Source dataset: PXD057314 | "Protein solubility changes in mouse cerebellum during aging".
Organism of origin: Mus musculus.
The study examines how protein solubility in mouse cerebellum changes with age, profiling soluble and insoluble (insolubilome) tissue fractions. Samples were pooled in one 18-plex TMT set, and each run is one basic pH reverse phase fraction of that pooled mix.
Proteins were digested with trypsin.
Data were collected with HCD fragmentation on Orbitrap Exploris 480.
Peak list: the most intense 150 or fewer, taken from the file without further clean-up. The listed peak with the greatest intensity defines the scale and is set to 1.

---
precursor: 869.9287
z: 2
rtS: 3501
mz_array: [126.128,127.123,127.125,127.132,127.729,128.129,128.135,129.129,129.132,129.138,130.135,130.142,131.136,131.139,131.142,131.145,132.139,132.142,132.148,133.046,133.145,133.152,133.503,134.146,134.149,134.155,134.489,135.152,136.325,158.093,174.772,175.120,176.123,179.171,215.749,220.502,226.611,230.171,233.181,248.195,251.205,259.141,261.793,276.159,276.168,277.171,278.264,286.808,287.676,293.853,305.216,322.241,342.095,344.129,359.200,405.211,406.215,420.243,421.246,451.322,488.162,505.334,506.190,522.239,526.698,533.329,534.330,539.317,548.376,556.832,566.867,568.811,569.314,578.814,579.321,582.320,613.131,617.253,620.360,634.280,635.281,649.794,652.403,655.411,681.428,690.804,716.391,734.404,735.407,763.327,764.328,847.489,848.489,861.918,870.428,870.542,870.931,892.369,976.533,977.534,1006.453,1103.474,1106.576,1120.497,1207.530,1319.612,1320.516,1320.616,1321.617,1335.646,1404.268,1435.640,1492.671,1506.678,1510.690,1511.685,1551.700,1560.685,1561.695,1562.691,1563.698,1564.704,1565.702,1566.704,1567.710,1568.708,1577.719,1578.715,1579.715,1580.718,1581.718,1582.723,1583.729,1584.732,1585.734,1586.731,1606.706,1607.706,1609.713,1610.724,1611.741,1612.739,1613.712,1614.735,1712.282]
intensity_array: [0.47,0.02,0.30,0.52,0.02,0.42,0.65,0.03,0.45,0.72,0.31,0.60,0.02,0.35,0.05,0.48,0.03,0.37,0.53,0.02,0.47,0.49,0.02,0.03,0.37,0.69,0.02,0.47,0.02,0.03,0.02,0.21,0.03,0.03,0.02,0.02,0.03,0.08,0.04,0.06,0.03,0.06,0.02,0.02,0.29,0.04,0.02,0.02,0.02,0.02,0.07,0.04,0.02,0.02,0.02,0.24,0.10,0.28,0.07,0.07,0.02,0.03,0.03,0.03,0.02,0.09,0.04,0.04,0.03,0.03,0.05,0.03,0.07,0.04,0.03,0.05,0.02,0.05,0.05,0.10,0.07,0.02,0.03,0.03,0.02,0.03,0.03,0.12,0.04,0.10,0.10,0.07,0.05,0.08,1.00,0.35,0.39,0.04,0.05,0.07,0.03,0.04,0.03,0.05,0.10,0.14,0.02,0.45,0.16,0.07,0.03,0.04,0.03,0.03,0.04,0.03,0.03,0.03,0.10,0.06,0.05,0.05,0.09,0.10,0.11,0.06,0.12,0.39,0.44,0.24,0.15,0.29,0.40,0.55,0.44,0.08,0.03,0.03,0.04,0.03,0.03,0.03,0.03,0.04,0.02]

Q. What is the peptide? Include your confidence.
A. (+304.21)-DISNLEENDETR, probability 99%

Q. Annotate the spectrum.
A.
* 126.128 = reporter ion
* 127.123 = reporter ion
* 127.125 = reporter ion
* 127.132 = reporter ion
* 128.129 = reporter ion
* 128.135 = reporter ion
* 129.129 = reporter ion
* 129.132 = reporter ion
* 129.138 = reporter ion
* 130.135 = reporter ion
* 130.142 = reporter ion
* 131.136 = reporter ion
* 131.139 = reporter ion
* 131.142 = reporter ion
* 131.145 = reporter ion
* 132.139 = reporter ion
* 132.142 = reporter ion
* 132.148 = reporter ion
* 133.145 = reporter ion
* 133.152 = reporter ion
* 134.146 = reporter ion
* 134.149 = reporter ion
* 134.155 = reporter ion
* 135.152 = reporter ion
* 158.093 = y1-17
* 175.120 = y1
* 176.123 = y1+i
* 259.141 = y2-17
* 276.168 = y2
* 277.171 = y2+i
* 305.216 = whole tag
* 405.211 = y3
* 406.215 = y3+i
* 420.243 = b1
* 421.246 = b1+i
* 488.162 = internal EEND
* 505.334 = a2
* 533.329 = b2
* 534.330 = b2+i
* 617.253 = y5-17
* 620.360 = b3
* 634.280 = y5
* 635.281 = y5+i
* 716.391 = b4-18
* 734.404 = b4
* 735.407 = b4+i
* 763.327 = y6
* 847.489 = b5
* 848.489 = b5+i
* 892.369 = y7
* 976.533 = b6
* 1319.612 = y11

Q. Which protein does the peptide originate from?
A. Sodium-dependent neutral amino acid transporter SLC6A17 (Slc6a17, Q8BJI1), residues 663 to 674.

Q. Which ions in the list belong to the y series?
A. y1, y2, y3, y5, y6, y7 and y11.

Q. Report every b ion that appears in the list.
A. b1, b2, b3, b4, b5 and b6.